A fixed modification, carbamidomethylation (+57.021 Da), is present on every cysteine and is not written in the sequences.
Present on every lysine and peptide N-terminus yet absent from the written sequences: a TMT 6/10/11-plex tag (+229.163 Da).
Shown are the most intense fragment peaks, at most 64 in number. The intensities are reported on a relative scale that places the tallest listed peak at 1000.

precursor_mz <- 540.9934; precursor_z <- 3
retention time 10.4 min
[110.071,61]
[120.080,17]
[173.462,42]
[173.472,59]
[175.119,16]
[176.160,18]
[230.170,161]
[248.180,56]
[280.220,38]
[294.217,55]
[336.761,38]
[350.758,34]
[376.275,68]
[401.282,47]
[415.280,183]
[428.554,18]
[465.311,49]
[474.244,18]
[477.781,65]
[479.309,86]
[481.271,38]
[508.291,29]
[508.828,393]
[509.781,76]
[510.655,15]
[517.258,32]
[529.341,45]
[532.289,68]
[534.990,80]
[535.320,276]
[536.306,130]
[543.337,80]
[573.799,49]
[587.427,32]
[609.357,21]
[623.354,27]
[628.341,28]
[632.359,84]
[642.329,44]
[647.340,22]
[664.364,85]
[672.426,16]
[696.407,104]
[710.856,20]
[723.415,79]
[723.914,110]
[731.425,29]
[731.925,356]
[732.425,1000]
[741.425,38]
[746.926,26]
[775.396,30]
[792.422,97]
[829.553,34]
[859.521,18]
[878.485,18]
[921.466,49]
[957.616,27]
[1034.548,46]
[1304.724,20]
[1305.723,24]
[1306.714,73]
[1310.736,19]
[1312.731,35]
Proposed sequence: KLEQQCK (prob. 0.99)
PTMs: only the fixed ones
Molecular formula: C62[13C]12H128N15[15N]3O19S
Monoisotopic mass: 1619.9637 Da
Mass error: -3.3 ppm
Matched intensity: 32%
Backbone bonds with an ion: 6 of 6
Source protein: Putative transcription factor kapC (CTHT_0032650, G0S588)
Order not fixed by the main ion series: none
Fragment ions: y(1) +K (376.28); y(2) +C (536.31); y(3) +Q (664.36); y(4) +Q (792.42); y(5) +E (921.47); y(6) +L (1034.55); b(1) +K (587.43); b(1)++ (294.22); b(2)++ +L (350.76); b(3) +E (829.55); b(3)++ (415.28); b(4) +Q (957.62); b(4)++ (479.31); b(5)++ +Q (543.34); b(6)++ +C (623.35); y(3)-NH3 (647.34); y(4)-NH3 (775.40); precursor-H2O+++ (534.99); precursor-NH3+++ (535.32); whole tag (230.17)

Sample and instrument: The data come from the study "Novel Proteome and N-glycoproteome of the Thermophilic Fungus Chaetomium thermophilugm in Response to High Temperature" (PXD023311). Origin (species): Thermochaetoides thermophila. Conditions of this sample: strain: CGMCC 3.17990; material: mycelium; medium: CCM medium; time: 3 days growth; temperature: 30, 50 and 55 °C mixed in one TMT set; fraction: 12. Cleaved with trypsin. The spectra come from Q Exactive Plus, and fragmentation was by HCD.